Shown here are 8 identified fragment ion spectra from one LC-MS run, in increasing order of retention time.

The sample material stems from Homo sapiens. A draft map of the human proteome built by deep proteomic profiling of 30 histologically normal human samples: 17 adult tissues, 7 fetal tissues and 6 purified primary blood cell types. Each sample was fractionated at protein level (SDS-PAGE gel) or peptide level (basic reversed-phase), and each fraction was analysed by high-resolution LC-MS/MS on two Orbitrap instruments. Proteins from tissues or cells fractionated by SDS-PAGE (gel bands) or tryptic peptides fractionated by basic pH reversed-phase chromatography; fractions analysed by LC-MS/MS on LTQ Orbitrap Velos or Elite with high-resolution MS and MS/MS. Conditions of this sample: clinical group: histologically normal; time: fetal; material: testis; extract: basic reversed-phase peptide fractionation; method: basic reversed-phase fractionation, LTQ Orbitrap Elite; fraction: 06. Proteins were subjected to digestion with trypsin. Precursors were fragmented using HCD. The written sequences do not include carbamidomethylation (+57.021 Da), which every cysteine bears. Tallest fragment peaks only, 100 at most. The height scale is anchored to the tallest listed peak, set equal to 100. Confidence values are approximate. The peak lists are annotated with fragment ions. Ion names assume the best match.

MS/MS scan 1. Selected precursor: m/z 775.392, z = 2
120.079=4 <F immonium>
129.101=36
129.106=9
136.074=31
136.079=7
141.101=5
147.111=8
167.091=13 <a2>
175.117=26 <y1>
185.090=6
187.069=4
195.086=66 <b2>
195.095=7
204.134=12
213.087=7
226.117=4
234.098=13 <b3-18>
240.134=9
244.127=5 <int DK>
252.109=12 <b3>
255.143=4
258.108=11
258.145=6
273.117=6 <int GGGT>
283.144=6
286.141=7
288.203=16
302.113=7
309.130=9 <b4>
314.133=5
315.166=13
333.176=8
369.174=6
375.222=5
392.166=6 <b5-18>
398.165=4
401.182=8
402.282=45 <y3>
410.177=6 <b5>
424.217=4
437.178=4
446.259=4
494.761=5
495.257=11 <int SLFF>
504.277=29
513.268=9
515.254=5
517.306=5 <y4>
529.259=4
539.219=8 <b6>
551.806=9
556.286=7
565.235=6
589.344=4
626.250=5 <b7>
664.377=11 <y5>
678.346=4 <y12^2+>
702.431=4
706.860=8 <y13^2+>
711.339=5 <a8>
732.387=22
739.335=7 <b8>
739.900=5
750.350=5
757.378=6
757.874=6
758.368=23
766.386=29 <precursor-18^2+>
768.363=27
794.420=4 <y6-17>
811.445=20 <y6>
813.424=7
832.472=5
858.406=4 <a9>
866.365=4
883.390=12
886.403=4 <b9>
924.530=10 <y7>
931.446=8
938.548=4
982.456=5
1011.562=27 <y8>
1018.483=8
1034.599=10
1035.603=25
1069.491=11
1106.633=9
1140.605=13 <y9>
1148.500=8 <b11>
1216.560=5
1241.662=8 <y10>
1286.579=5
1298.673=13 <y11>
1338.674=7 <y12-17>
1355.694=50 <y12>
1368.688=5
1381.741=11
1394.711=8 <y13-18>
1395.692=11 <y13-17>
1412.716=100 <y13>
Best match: HGGGTESLFFDKVR
Probability correct: 0.99
Mods: none
Bond coverage: 12 of 13
Protein match: Paired amphipathic helix protein Sin3a (SIN3A, Q96ST3)
Residues: 458-471
Stretches of unproven order: K12-V13

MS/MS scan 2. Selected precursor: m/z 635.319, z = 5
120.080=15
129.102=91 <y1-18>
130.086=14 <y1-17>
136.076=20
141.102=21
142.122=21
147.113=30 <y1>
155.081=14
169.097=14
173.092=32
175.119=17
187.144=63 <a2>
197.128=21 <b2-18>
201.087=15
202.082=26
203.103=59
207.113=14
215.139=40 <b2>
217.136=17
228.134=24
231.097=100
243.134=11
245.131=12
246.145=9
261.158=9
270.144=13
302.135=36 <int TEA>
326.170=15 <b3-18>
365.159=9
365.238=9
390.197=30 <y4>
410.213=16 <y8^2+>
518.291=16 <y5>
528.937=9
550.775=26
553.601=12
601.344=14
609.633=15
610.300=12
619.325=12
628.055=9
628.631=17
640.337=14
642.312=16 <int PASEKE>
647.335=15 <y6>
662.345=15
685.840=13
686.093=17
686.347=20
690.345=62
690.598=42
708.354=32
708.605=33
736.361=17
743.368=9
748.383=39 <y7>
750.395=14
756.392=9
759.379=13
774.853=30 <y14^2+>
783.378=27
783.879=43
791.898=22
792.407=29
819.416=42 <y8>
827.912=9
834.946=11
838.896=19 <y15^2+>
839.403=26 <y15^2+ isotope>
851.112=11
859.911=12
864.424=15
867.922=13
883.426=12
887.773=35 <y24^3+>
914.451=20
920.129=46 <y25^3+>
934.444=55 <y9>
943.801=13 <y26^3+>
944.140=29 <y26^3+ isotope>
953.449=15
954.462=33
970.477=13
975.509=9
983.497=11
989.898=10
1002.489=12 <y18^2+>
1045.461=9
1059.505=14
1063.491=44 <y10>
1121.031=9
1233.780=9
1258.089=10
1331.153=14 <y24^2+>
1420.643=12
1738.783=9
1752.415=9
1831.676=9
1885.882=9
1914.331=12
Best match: ITEAPASEKEIVEVKEENIEDATEKGGEK
Probability correct: 0.99
Mods: none
Bond coverage: 15 of 28
Protein match: High mobility group nucleosome-binding domain-containing protein 5 (HMGN5, P82970)
Residues: 87-115
Stretches of unproven order: I1-T2, A6-I11, V12-V14, E16-I19, G26-E28

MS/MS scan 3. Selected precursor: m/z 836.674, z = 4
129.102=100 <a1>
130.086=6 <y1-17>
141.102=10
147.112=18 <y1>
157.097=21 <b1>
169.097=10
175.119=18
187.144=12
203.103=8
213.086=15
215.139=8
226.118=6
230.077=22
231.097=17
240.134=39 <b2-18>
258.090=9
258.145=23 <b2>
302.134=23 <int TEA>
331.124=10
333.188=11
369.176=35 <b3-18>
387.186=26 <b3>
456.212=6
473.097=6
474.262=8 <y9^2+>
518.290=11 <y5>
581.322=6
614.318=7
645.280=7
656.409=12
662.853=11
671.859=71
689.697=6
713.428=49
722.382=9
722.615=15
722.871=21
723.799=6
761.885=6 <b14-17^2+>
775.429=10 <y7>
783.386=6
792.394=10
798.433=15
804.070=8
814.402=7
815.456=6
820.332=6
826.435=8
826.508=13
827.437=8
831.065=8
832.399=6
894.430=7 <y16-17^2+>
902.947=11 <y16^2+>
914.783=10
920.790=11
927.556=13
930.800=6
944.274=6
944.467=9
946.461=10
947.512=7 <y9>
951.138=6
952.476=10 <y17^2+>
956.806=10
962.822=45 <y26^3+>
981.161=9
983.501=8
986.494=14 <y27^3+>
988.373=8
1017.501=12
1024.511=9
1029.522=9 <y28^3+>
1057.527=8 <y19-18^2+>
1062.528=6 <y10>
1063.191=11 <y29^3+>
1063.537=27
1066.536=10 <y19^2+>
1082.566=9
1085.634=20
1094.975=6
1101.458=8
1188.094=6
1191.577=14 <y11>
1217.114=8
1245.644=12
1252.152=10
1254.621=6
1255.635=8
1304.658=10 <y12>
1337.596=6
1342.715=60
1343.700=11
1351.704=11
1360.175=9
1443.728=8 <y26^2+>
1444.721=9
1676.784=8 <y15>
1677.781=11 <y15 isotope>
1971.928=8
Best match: [+43.0058]-ITEAPASEKEIVEVKEENIEDATEKGGEKK
Probability correct: 0.99
Mods: carbamylation on the N-terminus
Bond coverage: 15 of 29
Protein match: High mobility group nucleosome-binding domain-containing protein 5 (HMGN5, P82970)
Residues: 87-116
Stretches of unproven order: P5-I11, V12-E13, E16-N18, A22-T23, E24-K25, G26-K29

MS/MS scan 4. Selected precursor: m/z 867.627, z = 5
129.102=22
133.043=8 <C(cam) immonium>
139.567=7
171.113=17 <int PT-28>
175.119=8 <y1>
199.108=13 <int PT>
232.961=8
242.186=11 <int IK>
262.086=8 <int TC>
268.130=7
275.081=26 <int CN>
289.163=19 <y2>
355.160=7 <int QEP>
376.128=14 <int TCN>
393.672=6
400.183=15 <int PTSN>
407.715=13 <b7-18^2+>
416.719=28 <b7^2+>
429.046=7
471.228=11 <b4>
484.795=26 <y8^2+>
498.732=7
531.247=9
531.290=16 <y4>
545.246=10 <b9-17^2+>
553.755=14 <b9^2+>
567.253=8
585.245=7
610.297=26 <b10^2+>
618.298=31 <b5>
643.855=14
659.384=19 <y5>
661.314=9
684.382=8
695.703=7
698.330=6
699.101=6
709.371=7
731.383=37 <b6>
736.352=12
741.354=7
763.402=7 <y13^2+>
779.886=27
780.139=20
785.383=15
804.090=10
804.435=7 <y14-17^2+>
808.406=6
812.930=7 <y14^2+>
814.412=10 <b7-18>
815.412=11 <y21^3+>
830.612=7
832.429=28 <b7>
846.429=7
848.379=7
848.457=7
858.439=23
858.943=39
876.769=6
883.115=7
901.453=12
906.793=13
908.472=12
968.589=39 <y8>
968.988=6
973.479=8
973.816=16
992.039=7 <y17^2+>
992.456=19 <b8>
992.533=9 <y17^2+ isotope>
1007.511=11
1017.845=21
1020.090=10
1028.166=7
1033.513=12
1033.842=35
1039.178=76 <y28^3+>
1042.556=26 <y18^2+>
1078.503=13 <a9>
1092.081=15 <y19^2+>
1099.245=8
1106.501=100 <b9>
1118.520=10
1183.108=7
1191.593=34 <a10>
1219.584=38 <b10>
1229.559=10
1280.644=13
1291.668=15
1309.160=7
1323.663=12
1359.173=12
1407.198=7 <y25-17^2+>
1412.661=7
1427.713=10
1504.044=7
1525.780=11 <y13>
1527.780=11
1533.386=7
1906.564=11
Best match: RNAEFLTCNIPTSNASNNM[+15.9949]VTTEKVENGQEPVIKLENR
Probability correct: 0.90
Mods: oxidation on M19
Bond coverage: 18 of 37
Protein match: Double-stranded RNA-specific adenosine deaminase (ADAR, P55265)
Residues: 385-422
Stretches of unproven order: R1-E4, P11-N17, N18-M19, T22-K24, E26-E30, P31-I33, L35-E36

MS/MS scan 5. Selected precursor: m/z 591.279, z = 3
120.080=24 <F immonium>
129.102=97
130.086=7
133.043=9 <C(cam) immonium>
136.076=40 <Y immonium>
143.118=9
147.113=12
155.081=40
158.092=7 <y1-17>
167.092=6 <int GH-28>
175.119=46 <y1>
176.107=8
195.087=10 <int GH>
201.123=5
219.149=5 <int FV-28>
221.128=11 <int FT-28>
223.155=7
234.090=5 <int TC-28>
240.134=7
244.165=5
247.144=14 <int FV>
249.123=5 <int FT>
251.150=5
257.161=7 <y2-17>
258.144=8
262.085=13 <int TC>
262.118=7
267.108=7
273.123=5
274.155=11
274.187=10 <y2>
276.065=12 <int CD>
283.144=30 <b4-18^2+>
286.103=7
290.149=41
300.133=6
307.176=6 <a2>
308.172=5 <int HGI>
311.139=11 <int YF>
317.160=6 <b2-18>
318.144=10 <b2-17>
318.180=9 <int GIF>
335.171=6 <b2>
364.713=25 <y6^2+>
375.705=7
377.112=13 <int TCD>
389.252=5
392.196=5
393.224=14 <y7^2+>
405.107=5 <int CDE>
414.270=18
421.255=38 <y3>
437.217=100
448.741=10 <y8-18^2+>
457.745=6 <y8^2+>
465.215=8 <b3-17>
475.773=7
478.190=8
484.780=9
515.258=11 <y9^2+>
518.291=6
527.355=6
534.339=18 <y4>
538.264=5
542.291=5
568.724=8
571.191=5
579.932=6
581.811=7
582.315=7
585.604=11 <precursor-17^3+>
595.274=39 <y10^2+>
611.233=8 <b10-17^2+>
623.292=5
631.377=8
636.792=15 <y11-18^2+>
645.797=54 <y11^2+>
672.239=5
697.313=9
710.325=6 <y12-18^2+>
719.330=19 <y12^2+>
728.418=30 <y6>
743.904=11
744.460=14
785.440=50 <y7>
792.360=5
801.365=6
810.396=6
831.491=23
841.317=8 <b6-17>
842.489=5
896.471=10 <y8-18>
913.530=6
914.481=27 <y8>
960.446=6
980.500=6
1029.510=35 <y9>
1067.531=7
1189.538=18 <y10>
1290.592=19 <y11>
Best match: [+43.0058]-KYFTCDEGHGIFVR
Probability correct: 0.99
Mods: carbamylation on the N-terminus
Bond coverage: 11 of 13
Protein match: Dynactin subunit 1 (DCTN1, Q14203)
Residues: 77-90
Stretches of unproven order: K1-Y2, H9-G10

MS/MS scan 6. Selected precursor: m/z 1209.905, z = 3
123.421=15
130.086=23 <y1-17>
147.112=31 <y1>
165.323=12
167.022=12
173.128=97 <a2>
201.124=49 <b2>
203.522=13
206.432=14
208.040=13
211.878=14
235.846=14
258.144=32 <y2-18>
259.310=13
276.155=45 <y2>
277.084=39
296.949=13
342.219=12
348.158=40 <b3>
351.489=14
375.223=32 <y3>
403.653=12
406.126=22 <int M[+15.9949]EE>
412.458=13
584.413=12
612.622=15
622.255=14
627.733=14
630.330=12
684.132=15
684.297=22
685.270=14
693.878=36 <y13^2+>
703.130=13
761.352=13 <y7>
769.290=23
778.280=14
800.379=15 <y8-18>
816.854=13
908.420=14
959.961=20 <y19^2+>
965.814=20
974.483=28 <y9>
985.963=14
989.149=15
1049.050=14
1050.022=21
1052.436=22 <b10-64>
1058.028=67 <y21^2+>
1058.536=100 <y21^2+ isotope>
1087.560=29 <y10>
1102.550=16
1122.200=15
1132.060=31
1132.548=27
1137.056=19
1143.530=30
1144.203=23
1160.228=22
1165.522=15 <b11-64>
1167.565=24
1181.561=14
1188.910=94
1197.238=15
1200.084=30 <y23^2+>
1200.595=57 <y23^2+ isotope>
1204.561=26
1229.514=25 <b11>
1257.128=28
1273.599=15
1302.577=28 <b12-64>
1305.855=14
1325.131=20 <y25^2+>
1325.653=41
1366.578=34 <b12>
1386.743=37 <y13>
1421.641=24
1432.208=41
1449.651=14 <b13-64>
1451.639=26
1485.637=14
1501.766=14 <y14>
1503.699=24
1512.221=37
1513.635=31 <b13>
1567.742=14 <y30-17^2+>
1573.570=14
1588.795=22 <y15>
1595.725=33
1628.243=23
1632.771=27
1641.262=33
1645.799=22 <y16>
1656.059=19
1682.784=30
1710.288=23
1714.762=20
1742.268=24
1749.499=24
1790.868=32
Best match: SIM[+15.9949]EECGGVHIHFPVEGSGSDTVVIRGPSSDVEK
Probability correct: 0.90
Mods: oxidation on M3
Bond coverage: 17 of 33
Protein match: Vigilin (HDLBP, Q00341)
Residues: 678-711
Stretches of unproven order: S1-I2, E4-V9, H10-I11, P14-V15, E16-S18, T22-V24, R26-G27, P28-D31

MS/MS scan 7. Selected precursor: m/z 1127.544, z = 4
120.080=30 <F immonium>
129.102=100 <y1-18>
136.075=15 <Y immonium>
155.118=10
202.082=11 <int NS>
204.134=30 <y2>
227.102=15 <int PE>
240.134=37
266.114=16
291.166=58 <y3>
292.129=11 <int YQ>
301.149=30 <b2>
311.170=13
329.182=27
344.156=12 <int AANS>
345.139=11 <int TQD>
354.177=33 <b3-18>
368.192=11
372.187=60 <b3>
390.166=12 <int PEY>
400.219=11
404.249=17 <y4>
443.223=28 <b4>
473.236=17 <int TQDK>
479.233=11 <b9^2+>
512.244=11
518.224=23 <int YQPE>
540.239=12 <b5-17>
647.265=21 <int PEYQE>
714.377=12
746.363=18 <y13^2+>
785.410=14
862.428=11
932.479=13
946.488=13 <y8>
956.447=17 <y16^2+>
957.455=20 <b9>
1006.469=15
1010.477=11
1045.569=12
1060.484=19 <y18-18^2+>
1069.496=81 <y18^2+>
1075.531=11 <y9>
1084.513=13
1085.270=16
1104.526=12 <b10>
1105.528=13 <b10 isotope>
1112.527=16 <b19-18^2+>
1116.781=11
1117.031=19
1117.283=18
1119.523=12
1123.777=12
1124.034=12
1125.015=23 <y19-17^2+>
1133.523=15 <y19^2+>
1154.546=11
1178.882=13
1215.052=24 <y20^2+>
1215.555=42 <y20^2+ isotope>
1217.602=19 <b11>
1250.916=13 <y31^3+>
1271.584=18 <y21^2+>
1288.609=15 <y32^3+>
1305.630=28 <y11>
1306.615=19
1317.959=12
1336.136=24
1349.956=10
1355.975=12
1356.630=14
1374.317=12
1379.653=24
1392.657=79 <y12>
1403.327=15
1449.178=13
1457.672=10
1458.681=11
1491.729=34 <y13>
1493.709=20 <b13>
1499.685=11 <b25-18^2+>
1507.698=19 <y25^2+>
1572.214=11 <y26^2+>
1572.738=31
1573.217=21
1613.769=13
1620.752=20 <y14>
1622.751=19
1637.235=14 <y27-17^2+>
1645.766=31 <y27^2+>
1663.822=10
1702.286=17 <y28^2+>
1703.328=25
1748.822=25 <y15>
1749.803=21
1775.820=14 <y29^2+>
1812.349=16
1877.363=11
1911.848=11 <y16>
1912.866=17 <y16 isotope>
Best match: [+43.0058]-EKAANSLEAFIFETQDKLYQPEYQEVSTEEQREEISGK
Probability correct: 0.99
Mods: carbamylation on the N-terminus
Bond coverage: 25 of 37
Protein match: Hypoxia up-regulated protein 1 (HYOU1, Q9Y4L1)
Residues: 737-774
Stretches of unproven order: E1-K2, N5-S6, E8-A9, T14-K17, P21-E22, T28-E29, Q31-E34, G37-K38

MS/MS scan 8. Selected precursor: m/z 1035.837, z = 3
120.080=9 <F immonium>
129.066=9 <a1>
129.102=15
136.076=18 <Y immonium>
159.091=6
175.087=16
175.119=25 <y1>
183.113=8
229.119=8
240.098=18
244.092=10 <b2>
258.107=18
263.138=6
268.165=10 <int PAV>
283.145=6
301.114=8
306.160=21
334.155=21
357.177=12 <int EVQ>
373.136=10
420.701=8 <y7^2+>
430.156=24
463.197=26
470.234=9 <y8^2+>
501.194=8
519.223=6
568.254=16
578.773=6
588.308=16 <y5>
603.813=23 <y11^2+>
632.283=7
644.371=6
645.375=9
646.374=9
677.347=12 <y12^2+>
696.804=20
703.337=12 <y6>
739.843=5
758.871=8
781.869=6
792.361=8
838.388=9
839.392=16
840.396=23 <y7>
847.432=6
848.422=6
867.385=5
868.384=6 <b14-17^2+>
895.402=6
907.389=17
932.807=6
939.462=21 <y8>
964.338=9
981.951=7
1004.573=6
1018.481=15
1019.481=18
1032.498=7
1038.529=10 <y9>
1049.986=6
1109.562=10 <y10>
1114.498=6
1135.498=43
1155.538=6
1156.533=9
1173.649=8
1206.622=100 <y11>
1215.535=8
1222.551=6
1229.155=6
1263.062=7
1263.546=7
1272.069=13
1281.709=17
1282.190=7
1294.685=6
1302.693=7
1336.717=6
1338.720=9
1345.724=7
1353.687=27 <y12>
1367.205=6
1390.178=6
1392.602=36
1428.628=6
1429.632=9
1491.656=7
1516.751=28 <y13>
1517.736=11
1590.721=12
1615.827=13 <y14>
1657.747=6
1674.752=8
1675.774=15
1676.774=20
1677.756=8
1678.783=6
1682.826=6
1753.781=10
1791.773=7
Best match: [+42.0106]-NSDRLYDEVQEVVYFPAVVHDNLGER
Probability correct: 0.90
Mods: acetylation on the N-terminus
Bond coverage: 12 of 25
Protein match: Secernin-3 (SCRN3, Q0VDG4)
Residues: 26-51
Stretches of unproven order: N1-S2, D3-V12, N22-E25